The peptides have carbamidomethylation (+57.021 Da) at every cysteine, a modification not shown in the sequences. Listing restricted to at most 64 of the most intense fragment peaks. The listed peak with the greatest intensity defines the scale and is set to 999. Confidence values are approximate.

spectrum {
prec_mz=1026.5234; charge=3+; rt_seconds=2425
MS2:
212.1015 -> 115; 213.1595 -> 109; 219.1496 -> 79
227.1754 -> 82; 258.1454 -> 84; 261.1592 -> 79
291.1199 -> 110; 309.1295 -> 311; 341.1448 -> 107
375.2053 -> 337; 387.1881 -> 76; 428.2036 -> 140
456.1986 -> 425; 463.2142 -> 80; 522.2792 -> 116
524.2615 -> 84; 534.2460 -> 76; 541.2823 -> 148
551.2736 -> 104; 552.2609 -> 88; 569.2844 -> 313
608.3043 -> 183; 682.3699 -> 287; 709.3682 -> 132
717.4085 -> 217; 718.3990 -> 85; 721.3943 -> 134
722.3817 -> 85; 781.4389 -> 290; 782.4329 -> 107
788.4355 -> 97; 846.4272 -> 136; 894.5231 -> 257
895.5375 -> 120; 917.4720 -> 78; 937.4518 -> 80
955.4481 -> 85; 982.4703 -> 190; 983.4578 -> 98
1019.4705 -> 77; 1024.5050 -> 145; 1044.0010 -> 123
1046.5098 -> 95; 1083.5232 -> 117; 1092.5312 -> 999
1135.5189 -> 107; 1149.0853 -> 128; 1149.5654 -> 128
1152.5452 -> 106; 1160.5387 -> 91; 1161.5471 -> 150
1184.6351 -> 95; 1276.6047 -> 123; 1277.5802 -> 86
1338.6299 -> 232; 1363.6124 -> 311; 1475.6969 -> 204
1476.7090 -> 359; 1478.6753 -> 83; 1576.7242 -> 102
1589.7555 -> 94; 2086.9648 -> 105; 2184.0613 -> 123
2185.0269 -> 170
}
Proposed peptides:
- GHNFILVLPPWGASIHWQSSELGFQEK | 0.99
Formula: C145H209N37O38
Precursor error: -2.5 ppm
Intensity explained: 63%
Bonds covered: 15 of 26
Taxon: Trichuris suis
Neutral mass: 3076.548 Da
Residues the ladder does not order: G1-N3, P10-I15, S20-E21, F24-K27
Fragment annotation: 551.2736 -> y4, 608.3043 -> y5, 721.3943 -> y6, 937.4518 -> y8, 1024.5050 -> y9, 1152.5452 -> y10, 1338.6299 -> y11, 1475.6969 -> y12, 2086.9648 -> y18, 1044.0010 -> y18^2, 2184.0613 -> y19, 1092.5312 -> y19^2, 1149.0853 -> y20^2, 309.1295 -> b3, 456.1986 -> b4, 569.2844 -> b5, 682.3699 -> b6, 781.4389 -> b7, 894.5231 -> b8, 258.1454 -> y2-H2O, 387.1881 -> y3-NH3, 534.2460 -> y4-NH3, 1135.5189 -> y10-NH3, 1083.5232 -> y19-H2O^2, 291.1199 -> b3-H2O, 552.2609 -> b5-NH3, 428.2036 -> a4, 213.1595 -> LV internal, 227.1754 -> IL internal, 261.1592 -> FI internal, 375.2053 -> NFI internal, 524.2615 -> SIHW internal, 1476.7090 -> y12+i

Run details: In terms of species, the sample is from Trichuris suis. Proteolysis was carried out with trypsin. MS instrument: Q Exactive.